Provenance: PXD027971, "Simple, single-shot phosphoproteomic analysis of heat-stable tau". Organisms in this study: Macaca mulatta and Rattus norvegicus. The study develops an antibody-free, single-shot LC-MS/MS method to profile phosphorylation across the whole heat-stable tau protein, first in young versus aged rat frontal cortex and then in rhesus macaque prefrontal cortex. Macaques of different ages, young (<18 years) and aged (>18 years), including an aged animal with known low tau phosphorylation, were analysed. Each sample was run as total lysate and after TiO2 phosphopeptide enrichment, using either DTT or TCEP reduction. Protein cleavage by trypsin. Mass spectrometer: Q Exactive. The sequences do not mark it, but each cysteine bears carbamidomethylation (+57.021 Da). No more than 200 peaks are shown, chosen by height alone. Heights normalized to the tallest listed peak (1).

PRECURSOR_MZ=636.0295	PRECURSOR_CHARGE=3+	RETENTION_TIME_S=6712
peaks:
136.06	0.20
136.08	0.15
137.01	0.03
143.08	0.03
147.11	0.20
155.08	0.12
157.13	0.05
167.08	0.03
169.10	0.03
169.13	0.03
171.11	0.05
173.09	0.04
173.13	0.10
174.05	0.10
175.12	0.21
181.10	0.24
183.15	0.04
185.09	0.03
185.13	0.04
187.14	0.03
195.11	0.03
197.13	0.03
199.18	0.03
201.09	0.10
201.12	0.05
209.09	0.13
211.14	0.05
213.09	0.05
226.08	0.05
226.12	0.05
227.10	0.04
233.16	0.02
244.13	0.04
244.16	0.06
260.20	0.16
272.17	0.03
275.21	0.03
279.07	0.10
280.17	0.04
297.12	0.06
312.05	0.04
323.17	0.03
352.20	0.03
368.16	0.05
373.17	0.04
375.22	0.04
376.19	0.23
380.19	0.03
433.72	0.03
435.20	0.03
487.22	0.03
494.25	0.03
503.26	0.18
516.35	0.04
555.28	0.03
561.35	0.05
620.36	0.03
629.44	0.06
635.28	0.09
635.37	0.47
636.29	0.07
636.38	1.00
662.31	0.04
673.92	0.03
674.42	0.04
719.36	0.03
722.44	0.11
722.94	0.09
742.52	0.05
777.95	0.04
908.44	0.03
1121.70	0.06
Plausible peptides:
1. ALPT(ph)PPGAPGPQIILQKK	fairly confident
Modifications: phosphorylation on T4 | Calculated mass: 1905.0489 Da | Precursor error: +9.3 ppm | Protein: WAS/WASL-interacting protein family member 3 (Wipf3, Q9Z0G8) | Protein positions: 356-373 | Taxon: Rattus norvegicus | Observed mass: 1905.067 Da
Annotated peaks:
147.11,y1 +K
275.21,y2 +K
516.35,y4 +LQ
629.44,y5 +I
742.52,y6 +I
1121.70,y10
561.35,y10++
673.92,y13++ +PGA
722.44,y14++ +P
185.13,b2 +AL
157.13,a2
674.42,y13++ iso1
722.94,y14++ iso1